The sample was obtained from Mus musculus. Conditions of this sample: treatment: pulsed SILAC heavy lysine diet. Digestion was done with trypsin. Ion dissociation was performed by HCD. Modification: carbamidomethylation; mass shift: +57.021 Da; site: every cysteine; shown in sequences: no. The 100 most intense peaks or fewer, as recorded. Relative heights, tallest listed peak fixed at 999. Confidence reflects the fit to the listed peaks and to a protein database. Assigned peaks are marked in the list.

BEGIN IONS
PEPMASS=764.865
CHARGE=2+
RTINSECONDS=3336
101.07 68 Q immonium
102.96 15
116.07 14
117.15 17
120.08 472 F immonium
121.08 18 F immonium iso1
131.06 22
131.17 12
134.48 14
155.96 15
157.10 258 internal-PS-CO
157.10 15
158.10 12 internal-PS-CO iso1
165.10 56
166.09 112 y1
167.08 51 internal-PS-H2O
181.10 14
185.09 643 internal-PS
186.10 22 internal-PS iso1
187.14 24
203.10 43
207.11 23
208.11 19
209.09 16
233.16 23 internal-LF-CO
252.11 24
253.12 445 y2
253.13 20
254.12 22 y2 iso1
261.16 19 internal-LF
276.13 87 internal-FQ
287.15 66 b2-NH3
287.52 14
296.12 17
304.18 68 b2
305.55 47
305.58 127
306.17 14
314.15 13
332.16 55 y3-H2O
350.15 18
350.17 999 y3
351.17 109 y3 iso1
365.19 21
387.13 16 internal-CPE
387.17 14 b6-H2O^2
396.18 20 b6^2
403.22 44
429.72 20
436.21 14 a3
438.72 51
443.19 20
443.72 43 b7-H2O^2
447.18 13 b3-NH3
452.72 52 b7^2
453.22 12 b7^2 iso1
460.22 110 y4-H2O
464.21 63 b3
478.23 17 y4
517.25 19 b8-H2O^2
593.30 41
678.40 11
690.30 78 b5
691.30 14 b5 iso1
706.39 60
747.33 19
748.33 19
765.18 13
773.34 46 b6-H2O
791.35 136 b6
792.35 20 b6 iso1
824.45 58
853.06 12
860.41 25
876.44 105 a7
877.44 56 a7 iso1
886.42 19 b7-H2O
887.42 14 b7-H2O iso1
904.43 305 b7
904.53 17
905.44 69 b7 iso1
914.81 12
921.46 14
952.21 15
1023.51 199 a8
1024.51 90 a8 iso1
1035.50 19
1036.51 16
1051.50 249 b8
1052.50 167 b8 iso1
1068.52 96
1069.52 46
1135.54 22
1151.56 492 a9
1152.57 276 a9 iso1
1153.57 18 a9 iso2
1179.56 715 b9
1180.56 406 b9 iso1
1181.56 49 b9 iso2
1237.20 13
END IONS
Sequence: FRCPETLFQPSF (0.99)
Chemical formula: C71H101N17O19S; Matched intensity: 85%; Cleavages seen: 9 of 11; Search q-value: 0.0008; Cleavage: one end was not made by the enzyme; Order not fixed by the main ion series: F1-R2, P4-E5